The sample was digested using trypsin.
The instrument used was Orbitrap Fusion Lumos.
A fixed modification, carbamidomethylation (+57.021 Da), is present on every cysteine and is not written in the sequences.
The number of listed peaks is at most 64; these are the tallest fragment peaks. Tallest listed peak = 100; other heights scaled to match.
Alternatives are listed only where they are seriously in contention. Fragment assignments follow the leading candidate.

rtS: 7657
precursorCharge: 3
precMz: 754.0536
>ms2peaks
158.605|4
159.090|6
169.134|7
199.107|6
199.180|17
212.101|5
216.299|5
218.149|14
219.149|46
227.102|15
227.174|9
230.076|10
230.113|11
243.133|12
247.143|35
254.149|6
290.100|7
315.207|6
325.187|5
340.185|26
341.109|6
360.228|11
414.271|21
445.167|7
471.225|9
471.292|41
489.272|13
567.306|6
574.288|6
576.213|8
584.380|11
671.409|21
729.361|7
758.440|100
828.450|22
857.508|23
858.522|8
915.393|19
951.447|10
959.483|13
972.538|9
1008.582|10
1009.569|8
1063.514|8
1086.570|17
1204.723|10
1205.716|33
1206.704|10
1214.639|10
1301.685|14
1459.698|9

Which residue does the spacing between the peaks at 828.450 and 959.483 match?
Difference 131.033, in line with methionine (M) (residue mass 131.040).

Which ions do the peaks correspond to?
* 758.440 = y8
* 219.149 = a2
* 471.292 = y5
* 247.143 = b2
* 340.185 = LEP internal
* 857.508 = y9
* 828.450 = b7
* 671.409 = y7
* 414.271 = y4
* 1086.570 = y11
* 227.102 = EP internal
* 218.149 = y2
* 959.483 = b8
* 489.272 = b4
* 243.133 = LE internal
* 360.228 = b3
* 584.380 = y6
* 1214.639 = y13
* 230.076 = ND internal
* 972.538 = y10
* 471.225 = PELM internal
* 254.149 = GPV internal
* 199.107 = EP-CO internal
* 325.187 = GPVA internal

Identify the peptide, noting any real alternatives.
FVLEPELMSGANDVSSLGPVAK (firm, 99%)